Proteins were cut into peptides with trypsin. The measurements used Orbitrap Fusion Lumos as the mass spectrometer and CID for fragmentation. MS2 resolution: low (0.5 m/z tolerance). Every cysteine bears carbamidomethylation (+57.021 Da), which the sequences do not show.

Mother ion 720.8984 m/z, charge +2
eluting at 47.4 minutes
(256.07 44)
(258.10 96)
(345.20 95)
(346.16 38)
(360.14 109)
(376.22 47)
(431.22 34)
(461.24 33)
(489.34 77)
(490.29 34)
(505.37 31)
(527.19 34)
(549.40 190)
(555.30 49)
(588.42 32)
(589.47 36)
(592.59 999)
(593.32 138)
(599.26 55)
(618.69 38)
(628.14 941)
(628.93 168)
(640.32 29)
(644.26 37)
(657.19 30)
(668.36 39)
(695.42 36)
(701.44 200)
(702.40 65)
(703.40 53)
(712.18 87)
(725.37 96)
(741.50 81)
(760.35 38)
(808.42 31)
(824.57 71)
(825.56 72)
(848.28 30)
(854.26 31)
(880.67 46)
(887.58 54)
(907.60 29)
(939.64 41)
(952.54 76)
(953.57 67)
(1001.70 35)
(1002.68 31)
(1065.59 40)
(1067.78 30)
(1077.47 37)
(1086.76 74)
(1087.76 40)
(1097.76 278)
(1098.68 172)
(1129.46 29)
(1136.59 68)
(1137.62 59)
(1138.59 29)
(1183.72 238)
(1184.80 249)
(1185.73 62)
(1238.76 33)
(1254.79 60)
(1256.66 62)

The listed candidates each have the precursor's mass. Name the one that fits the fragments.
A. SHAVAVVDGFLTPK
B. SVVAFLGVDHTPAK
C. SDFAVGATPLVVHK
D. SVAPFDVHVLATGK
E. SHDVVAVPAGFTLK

It is D, SVAPFDVHVLATGK. Tally of matched b and y ions: 2 for A, 4 for B, 2 for C, 15 for D and 1 for E.

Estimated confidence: confident
Fragment matches: b3 at 258.10; y4 at 376.22; y5 at 489.34; y5 13C at 490.29; y6 at 588.42; y11++ at 592.59; b6-H2O at 599.26; y12++ at 628.14; parent-H2O++ at 712.18; y7 at 725.37; y8 at 824.57; y9 at 939.64; b9 at 952.54; b10 at 1065.59; y10 at 1086.76; y10 13C at 1087.76; b11 at 1136.59; b11 13C at 1137.62; y11 at 1183.72; y12 at 1254.79